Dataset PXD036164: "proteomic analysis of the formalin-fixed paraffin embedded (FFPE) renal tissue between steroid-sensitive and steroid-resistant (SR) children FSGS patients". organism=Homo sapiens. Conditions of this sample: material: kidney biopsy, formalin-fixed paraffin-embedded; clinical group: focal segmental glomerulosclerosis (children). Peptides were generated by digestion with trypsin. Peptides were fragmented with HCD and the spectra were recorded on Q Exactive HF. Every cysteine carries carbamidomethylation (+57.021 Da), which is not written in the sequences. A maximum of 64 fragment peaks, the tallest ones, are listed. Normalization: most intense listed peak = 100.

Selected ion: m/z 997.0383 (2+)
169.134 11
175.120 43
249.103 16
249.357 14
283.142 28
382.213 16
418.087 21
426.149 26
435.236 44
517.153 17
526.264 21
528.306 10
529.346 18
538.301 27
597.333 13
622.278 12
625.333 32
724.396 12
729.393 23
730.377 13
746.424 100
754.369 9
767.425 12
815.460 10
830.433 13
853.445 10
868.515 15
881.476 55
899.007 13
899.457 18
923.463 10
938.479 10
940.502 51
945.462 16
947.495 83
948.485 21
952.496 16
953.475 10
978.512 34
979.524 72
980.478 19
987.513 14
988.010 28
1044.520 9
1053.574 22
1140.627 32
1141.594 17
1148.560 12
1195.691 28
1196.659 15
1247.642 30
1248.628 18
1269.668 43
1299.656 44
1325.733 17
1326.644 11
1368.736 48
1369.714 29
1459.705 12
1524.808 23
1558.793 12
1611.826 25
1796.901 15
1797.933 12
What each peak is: 175.120 y1, 435.236 y3, 746.424 y6, 940.502 y8, 1140.627 y10, 1269.668 y11, 1368.736 y12, 1524.808 y14, 1611.826 y15, 1796.901 y17, 947.495 y18²⁺, 382.213 b4, 526.264 b6, 625.333 b7, 724.396 b8, 853.445 b9, 1053.574 b11, 1247.642 b13, 729.393 y6-NH3, 938.479 y18-H2O²⁺, 923.463 b10-NH3, 169.134 a2, 988.010 p-H2O²⁺, 283.142 internal-PGQ
Suggested sequence: VPGQSGVVESIGHPTLPYR (99%)
Modified residues: none | Molecular formula: C89H141N25O27 | Monoisotopic mass: 1992.0429 Da | Error: +9.6 ppm | Share of listed intensity explained: 50% | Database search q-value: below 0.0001 | Organism: Homo sapiens